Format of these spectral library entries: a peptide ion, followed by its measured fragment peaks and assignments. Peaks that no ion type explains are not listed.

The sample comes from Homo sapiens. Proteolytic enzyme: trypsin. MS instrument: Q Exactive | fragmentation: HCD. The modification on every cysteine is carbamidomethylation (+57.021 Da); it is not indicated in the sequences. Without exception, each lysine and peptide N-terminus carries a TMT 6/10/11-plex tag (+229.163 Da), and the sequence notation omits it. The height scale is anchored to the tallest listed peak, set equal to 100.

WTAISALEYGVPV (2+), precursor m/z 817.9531
136.076,"17" immonium Y;
185.129,"2" internal-AI;
215.139,"100" y2+;
221.092,"2" internal-YG;
230.170,"12" whole tag;
243.134,"6" internal-LE;
272.160,"1" internal-AIS;
388.254,"3" a1+;
401.205,"1" internal-SALE;
416.249,"14" b1+;
489.301,"1" a2+;
517.297,"17" b2+;
560.340,"4" a3+;
570.323,"4" b3-H2O+;
588.335,"44" b3+;
673.422,"5" a4+;
701.418,"36" b4+;
760.453,"1" a5+;
770.440,"23" b5-H2O+;
788.450,"30" b5+;
831.490,"4" a6+;
841.476,"25" b6-H2O+;
859.487,"55" b6+;
944.570,"3" a7+;
972.571,"25" b7+;
1073.622,"4" a8+;
1101.613,"37" b8+;
1236.676,"2" a9+;
1264.681,"6" b9+;
1321.698,"11" b10+
Confidence: secure